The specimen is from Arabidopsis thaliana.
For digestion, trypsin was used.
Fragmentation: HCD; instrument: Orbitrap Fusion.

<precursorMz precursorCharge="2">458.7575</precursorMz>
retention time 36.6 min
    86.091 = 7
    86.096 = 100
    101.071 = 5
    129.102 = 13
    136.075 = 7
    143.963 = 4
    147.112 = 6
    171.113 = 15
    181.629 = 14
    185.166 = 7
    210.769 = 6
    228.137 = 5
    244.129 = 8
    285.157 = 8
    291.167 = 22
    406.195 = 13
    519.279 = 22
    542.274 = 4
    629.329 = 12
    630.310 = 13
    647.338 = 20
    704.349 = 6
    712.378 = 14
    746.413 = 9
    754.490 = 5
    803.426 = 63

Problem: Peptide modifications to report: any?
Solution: No.

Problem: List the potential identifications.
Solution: IGVQLDGSK - near certain, 99%

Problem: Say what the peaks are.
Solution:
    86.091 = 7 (n/a)
    86.096 = 100 (immonium L/I)
    101.071 = 5 (immonium Q)
    129.102 = 13 (y1-H2O)
    136.075 = 7 (n/a)
    143.963 = 4 (n/a)
    147.112 = 6 (y1)
    171.113 = 15 (b2)
    181.629 = 14 (n/a)
    185.166 = 7 (n/a)
    210.769 = 6 (n/a)
    228.137 = 5 (int. VQ)
    244.129 = 8 (n/a)
    285.157 = 8 (int. GVQ)
    291.167 = 22 (y3)
    406.195 = 13 (y4)
    519.279 = 22 (y5)
    542.274 = 4 (n/a)
    629.329 = 12 (y6-H2O)
    630.310 = 13 (y6-NH3)
    647.338 = 20 (y6)
    704.349 = 6 (n/a)
    712.378 = 14 (n/a)
    746.413 = 9 (y7)
    754.490 = 5 (n/a)
    803.426 = 63 (y8)

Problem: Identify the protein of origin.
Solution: Phototropin-1 (PHOT1, O48963), residues 572 to 580; the same sequence is also encoded elsewhere (other genes: 3).

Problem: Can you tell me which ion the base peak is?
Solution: mz=86.096; ion=immonium L/I; description=the immonium ion of leucine or isoleucine

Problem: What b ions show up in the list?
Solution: b2.

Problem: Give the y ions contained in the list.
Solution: y1, y3, y4, y5, y6, y7 and y8.